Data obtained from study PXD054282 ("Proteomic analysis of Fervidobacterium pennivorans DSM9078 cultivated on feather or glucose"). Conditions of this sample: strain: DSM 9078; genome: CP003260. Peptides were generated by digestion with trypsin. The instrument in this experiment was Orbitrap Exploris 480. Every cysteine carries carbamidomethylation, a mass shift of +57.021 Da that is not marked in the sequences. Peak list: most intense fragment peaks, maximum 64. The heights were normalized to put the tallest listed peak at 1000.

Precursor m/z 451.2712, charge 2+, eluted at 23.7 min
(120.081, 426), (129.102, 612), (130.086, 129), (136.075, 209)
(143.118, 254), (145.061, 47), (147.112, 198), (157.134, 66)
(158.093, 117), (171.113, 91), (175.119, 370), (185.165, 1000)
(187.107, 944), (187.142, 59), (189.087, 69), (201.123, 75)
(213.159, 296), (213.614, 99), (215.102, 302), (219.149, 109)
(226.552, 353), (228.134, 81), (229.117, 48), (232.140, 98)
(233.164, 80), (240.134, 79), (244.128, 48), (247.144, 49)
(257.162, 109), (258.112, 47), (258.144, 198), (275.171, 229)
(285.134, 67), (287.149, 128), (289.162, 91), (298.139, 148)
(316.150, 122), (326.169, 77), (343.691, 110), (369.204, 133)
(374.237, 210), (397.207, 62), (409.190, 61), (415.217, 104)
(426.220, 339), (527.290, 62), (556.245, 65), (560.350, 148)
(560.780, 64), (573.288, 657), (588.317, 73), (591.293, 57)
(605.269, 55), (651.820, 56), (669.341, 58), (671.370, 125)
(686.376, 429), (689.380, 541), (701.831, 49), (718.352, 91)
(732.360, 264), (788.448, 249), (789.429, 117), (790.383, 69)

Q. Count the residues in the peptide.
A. The peptide has 8 residues.

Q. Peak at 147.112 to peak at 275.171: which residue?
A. Measured gap 128.059 versus residue mass 128.059: a match to glutamine (Q).

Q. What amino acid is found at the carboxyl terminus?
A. Lysine, i.e. K.

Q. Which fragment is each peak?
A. 147.112 y1+ | 275.171 y2+ | 374.237 y3+ | 689.380 y6+ | 788.448 y7+ | 213.159 b2+ | 129.102 y1-H2O+ | 130.086 y1-NH3+ | 257.162 y2-H2O+ | 258.144 y2-NH3+ | 671.370 y6-H2O+ | 185.165 a2+ | 298.139 internal VES-H2O | 316.150 internal VES | 415.217 internal VESV

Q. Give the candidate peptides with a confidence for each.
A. IVESVVQK (99%)